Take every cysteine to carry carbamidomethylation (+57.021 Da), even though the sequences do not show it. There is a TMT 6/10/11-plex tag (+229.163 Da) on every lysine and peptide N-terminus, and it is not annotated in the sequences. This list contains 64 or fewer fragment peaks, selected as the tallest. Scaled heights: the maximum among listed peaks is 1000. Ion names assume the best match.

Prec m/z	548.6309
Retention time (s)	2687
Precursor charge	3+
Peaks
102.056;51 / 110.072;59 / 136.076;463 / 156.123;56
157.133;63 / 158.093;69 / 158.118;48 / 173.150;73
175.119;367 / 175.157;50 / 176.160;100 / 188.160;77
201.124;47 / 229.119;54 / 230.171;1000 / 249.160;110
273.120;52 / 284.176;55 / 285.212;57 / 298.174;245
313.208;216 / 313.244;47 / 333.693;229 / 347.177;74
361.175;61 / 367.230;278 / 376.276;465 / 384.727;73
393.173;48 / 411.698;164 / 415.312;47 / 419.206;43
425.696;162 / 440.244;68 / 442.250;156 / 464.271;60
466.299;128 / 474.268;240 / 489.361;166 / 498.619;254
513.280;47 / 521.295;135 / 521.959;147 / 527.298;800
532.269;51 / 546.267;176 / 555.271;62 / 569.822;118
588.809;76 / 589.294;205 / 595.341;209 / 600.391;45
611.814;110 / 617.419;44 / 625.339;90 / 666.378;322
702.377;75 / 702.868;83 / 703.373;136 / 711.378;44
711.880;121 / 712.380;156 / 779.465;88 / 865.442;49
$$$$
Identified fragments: [(376.276, "y1"), (489.361, "y2"), (617.419, "y3"), (513.280, "y6++"), (569.822, "y7++"), (600.391, "y3-NH3"), (440.244, "y5-H2O++"), (625.339, "y8-H2O++"), (442.250, "b2-CH4SO"), (527.298, "parent-CH4SO+++"), (102.056, "imm(E)"), (230.171, "cleaved tag")]
Suggested sequence: M(+15.99)ELQEIQLK, carrying a calcium ion in place of two protons (+37.947 Da) at an undetermined site
Confidence in the match: unlikely, 20%
Alternative assignments: M(+15.99)EIQEIQLK + a calcium ion in place of two protons (+37.947 Da) (site open) (unlikely, 20%); anything else (possible, 60%)
The sequence fits with Ile and with Leu.

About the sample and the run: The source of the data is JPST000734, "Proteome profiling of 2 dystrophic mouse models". The biological source of the sample is Mus musculus. Sample conditions: strain: C57BL/6 background; material: tibialis anterior muscle; health: mixed: healthy and Duchenne muscular dystrophy models; time: 16 weeks of age; multiplexed genotypes: wild type, mdx, mdx52 (3 mice each); fraction: IEF fraction 53. Digestion enzyme: trypsin. Instrument used: Q Exactive. Fragmentation used: HCD.